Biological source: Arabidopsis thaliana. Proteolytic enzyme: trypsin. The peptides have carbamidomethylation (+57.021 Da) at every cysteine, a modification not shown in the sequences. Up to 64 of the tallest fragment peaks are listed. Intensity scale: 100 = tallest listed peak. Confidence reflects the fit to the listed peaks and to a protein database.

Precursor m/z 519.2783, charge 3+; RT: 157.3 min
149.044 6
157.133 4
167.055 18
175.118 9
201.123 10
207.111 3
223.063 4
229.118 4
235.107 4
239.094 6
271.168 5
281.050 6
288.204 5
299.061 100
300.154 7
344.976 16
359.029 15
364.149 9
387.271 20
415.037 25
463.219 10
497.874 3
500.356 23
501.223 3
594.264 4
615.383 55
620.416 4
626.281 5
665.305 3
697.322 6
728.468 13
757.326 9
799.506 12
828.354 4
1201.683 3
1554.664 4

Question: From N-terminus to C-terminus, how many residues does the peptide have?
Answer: 13 residues in total.

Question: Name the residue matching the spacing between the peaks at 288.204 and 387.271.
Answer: Observed difference: 99.067. Matching residue: valine (V). Residue mass: 99.068.

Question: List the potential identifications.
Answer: YAEVYMALDIVLR, 0.99

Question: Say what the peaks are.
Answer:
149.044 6 ?
157.133 4 ?
167.055 18 ?
175.118 9 y1
201.123 10 EV-CO internal
207.111 3 a2
223.063 4 ?
229.118 4 EV internal
235.107 4 b2
239.094 6 ?
271.168 5 ?
281.050 6 ?
288.204 5 y2
299.061 100 ?
300.154 7 AEV internal
344.976 16 ?
359.029 15 ?
364.149 9 b3
387.271 20 y3
415.037 25 ?
463.219 10 b4
497.874 3 ?
500.356 23 y4
501.223 3 ?
594.264 4 ?
615.383 55 y5
620.416 4 ?
626.281 5 b5
665.305 3 ?
697.322 6 ?
728.468 13 y6
757.326 9 b6
799.506 12 y7
828.354 4 b7
1201.683 3 ?
1554.664 4 ?

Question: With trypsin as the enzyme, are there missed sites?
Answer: Missed sites: 0.